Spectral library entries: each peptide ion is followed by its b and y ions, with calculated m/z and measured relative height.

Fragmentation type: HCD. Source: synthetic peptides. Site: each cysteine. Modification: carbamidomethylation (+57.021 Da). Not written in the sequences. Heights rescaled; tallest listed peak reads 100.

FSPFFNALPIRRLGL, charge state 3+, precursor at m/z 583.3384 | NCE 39
- 635.393;100 "y11(2+)"
- 708.927;98 "y12(2+)"
- 757.454;56 "y13(2+)"
- 561.859;30 "y10(2+)"
- 235.108;11 "b2"
- 504.837;9 "y9(2+)"
- 412.777;8 "y7(2+)"
- 824.547;8 "y7"
- 800.970;7 "y14(2+)"
- 458.309;6 "y4"
- 469.319;4 "y8(2+)"
- 132.102;3 "y1"
- 189.123;2 "y2"
- 332.160;2 "b3"
- 937.631;2 "y8"
- 1122.711;2 "y10"
- 614.410;1 "y5"

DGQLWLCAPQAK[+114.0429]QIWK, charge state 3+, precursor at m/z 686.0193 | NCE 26
- 821.930;100 "y12(2+)"
- 301.114;61 "b3"
- 728.890;61 "y11(2+)"
- 878.472;45 "y13(2+)"
- 556.814;44 "y8(2+)"
- 1112.621;44 "y8"
- 672.348;43 "y10(2+)"
- 414.198;19 "b4"
- 592.333;15 "y9(2+)"
- 1183.658;15 "y9"
- 600.278;12 "b5"
- 887.510;10 "y6"
- 1343.689;10 "y10"
- 333.192;9 "y2"
- 147.113;8 "y1"
- 173.056;7 "b2"
- 574.335;5 "y4"
- 713.362;5 "b6"
- 816.473;5 "y5"
- 446.276;4 "y3"
- 1015.568;4 "y7"
- 944.429;3 "b8"

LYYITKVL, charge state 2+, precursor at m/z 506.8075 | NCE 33
- 277.155;100 "b2"
- 736.460;66 "y6"
- 460.313;57 "y4"
- 359.265;35 "y3"
- 573.397;29 "y5"
- 440.218;26 "b3"
- 132.102;15 "y1"
- 899.524;15 "y7"
- 654.350;6 "b5"
- 881.513;6 "b7"
- 231.170;4 "y2"

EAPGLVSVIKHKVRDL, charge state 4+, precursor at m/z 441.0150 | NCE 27
- 520.991;100 "y14(3+)"
- 597.870;44 "y10(2+)"
- 504.819;29 "y8(2+)"
- 647.404;19 "y11(2+)"
- 488.640;16 "y13(3+)"
- 554.353;13 "y9(2+)"
- 732.456;13 "y13(2+)"
- 384.230;12 "y6(2+)"
- 448.277;10 "y7(2+)"
- 431.938;8 "y11(3+)"
- 398.915;7 "y10(3+)"
- 767.452;6 "y6"
- 201.087;5 "b2"
- 502.298;5 "y4"
- 630.393;5 "y5"
- 703.946;5 "y12(2+)"
- 315.700;4 "y5(2+)"
- 468.245;4 "b5"
- 132.102;3 "y1"
- 336.882;3 "y8(3+)"
- 369.905;3 "y9(3+)"
- 403.230;2 "y3"
- 469.633;2 "y12(3+)"
- 544.670;1 "y15(3+)"
- 895.547;1 "y7"